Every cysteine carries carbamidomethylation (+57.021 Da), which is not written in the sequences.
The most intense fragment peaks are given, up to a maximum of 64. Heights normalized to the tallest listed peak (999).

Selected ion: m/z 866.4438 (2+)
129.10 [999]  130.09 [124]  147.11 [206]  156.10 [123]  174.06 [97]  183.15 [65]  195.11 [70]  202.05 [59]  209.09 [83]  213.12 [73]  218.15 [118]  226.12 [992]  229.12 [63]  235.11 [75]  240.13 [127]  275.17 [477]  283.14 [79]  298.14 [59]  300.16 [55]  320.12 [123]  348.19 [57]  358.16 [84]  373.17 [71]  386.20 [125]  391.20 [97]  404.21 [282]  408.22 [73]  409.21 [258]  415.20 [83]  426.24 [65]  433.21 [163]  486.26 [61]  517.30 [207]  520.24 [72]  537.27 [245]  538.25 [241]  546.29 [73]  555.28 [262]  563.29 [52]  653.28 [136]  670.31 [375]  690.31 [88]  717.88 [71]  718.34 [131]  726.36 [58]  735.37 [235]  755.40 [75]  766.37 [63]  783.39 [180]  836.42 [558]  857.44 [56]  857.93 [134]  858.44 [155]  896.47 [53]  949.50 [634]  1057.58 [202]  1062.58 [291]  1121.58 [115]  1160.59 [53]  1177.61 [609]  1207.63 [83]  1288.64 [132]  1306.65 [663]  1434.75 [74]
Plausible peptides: no reliable match
Observed mass: 1730.873 Da

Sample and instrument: Organism of origin: Borreliella burgdorferi. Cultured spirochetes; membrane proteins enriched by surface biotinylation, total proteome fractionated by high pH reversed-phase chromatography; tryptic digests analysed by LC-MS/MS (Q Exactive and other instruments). Sample details: run type: fraction series; strain: B31-5A4; extract: total proteome, high pH reversed-phase fractionation; fraction: fraction 8.